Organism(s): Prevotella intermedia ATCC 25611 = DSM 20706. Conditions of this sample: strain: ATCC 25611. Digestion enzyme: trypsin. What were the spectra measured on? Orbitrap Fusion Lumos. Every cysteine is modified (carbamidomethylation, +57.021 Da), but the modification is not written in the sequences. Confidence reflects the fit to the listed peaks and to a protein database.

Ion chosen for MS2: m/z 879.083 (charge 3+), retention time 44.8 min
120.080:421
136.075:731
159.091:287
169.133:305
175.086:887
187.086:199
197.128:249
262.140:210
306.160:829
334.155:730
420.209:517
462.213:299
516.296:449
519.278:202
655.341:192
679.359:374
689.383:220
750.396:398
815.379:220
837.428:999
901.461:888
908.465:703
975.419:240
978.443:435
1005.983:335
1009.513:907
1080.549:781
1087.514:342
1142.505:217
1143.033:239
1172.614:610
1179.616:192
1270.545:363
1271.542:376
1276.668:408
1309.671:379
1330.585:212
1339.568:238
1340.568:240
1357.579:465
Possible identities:
#1 FWQYGADETDIHGTIPDVAVSADK 0.90
Molecular formula: C118H171N29O40; Theoretical neutral mass: 2634.2238 Da; Bonds covered: 10 of 23; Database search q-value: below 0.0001; Neutral mass: 2634.227 Da; Order not fixed by the main ion series: F1-W2, G5-I11, G13-I15, P16-D17, V18-A19, S21-A22, D23-K24
Fragment ions: 120.080 immonium F, 136.075 immonium Y, 159.091 immonium W, 262.140 y2, 306.160 a2, 334.155 b2, 420.209 y4, 462.213 b3, 519.278 y5, 655.341 y13(2+), 689.383 y7, 901.461 y9, 1005.983 y20(2+), 1087.514 y21(2+), 1143.033 b21-H2O(2+), 1172.614 y12, 1309.671 y13
Apparently also in the isolation window: FRPNEGNYYESPVATASAYPLMR, charge 3, m/z 878.42; its peaks: 516.296 y4, 679.359 y5, 750.396 y6, 815.379 b7, 837.428 y7, 908.465 y8, 978.443 b8, 1009.513 y9, 1080.549 y10, 1179.616 y11, 1270.545 b10, 1276.668 y12, 1357.579 b11